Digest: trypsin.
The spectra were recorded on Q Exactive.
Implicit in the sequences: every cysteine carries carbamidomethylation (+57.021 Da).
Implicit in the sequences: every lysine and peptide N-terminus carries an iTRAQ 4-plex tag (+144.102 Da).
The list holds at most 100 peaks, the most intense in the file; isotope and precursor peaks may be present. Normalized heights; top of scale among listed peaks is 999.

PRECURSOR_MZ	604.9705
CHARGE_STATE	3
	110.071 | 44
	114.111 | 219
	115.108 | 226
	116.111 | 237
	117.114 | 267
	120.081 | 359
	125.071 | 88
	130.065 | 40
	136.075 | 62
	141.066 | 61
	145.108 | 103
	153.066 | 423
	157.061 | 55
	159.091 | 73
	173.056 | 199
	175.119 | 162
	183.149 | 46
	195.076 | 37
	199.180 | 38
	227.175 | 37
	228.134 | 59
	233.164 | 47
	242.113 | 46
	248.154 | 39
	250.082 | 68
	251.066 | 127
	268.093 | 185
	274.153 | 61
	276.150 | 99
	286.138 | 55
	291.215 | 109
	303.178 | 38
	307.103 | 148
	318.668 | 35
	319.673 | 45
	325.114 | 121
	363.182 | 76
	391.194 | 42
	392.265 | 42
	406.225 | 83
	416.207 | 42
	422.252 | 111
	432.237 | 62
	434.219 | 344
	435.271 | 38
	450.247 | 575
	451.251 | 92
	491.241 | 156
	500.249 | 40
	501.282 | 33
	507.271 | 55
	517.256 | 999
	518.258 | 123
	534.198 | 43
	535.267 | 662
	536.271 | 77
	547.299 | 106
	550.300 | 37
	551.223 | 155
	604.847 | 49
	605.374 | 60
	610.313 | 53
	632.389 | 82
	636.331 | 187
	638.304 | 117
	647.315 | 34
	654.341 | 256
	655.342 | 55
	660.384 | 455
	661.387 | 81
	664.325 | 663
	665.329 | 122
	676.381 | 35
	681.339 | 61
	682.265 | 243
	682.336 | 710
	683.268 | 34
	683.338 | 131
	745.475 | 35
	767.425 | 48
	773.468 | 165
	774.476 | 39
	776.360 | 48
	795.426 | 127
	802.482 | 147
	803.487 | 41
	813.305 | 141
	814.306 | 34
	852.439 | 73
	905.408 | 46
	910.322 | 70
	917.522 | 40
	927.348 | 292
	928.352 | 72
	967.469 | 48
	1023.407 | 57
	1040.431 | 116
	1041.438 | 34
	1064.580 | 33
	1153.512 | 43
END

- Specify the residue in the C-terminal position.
  Arginine, symbol R.

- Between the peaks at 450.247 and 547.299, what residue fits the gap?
  gap=97.052; residue=proline (P); residue mass=97.053

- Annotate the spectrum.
  y1 at 175.119; y3 at 391.194; y4 at 551.223; y5 at 682.265; y6 at 813.305; y7 at 927.348; y8 at 1040.431; y9 at 1153.512; y11++ at 682.336; b2 at 303.178; b3 at 450.247; b4 at 547.299; b5 at 660.384; b6 at 773.468; y4-NH3 at 534.198; y7-NH3 at 910.322; y8-NH3 at 1023.407; b3-H2O at 432.237; a3 at 422.252; a5 at 632.389; a6 at 745.475; imm(F) at 120.081; whole tag at 145.108; tag reporter at 114.111; tag reporter at 115.108; tag reporter at 116.111; tag reporter at 117.114; b3 iso1 at 451.251; b5 iso1 at 661.387; y5 iso1 at 683.268; b6 iso1 at 774.476; y6 iso1 at 814.306; y7 iso1 at 928.352; y8 iso1 at 1041.438

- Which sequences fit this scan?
  ASFPILLNMMCSER (confidence 0.99)

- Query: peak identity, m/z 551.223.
  It is y4 at m/z 551.223: the last 4 residues (CSER), charge 1+.

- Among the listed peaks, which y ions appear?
  y1, y3, y4, y5, y6, y7, y8, y9 and y11.